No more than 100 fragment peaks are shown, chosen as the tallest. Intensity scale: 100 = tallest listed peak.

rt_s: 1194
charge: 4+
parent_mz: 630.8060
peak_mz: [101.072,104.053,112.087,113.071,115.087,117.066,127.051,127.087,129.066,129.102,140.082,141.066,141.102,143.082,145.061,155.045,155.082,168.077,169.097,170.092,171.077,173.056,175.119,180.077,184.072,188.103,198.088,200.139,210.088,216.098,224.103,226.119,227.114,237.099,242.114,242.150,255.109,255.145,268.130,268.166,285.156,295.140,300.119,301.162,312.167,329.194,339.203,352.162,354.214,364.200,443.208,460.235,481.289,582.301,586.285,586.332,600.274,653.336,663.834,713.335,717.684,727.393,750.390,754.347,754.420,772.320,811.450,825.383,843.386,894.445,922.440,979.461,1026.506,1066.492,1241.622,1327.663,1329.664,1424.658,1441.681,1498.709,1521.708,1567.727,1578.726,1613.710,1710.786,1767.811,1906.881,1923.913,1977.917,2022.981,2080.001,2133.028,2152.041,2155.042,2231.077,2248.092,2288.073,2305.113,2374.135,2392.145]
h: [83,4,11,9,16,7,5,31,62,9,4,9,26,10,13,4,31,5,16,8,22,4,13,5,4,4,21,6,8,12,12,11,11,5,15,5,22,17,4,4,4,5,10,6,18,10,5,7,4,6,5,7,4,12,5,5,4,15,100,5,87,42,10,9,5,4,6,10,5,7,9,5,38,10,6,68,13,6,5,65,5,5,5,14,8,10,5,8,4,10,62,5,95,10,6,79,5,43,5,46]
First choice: GASGPAGVRGPN[+0.9840]GDSGRP[+15.9949]GEPGLMGPR
How sure: confident, 99%
Mods: deamidation on N12 and oxidation on P18 | Chemical formula: C102H166N36O37S | Intensity explained: 71% | Cleavages seen: 17 of 26 | Neutral mass: 2519.195 Da
What each peak is:
y1: 175.119
y3: 329.194
y4: 460.235
y7: 727.393
y7²⁺: 364.200
y10: 1026.506
y13²⁺: 663.834
y14: 1441.681
y15: 1498.709
y17: 1710.786
y18: 1767.811
y19: 1923.913
y20: 2022.981
y21: 2080.001
y22³⁺: 717.684
y23: 2248.092
y24: 2305.113
y25: 2392.145
b2: 129.066
b3: 216.098
y2-NH3: 255.145
y3-NH3: 312.167
y4-NH3: 443.208
y14-NH3: 1424.658
y19-NH3: 1906.881
y22-H2O: 2133.028
y23-NH3: 2231.077
y24-NH3: 2288.073
y25-H2O: 2374.135
b3-H2O: 198.088
b4-H2O: 255.109
b5-H2O: 352.162
a2: 101.072
a3: 188.103
internal SG-CO: 117.066
internal SG-H2O: 127.051
internal GP-CO: 127.087
internal PA-CO: 141.102
internal P[+15.9949]G-CO: 143.082
internal SG: 145.061
internal GP: 155.082
internal PA: 169.097
internal P[+15.9949]G: 171.077
internal N[+0.9840]G: 173.056
internal SGP-H2O: 224.103
internal GPA: 226.119
internal SGP: 242.114
internal PGL: 268.166
internal P[+15.9949]GE: 300.119
internal SGR: 301.162
internal PAGVR: 481.289
immonium M: 104.053
immonium R-NH3: 112.087

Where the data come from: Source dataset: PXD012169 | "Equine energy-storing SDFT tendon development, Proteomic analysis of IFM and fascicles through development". The sample is from Equus caballus. Sample details: material: superficial digital flexor tendon fascicles; time: 1-2 years. Peptides were produced with trypsin as the protease. Note that the instrument was Q Exactive.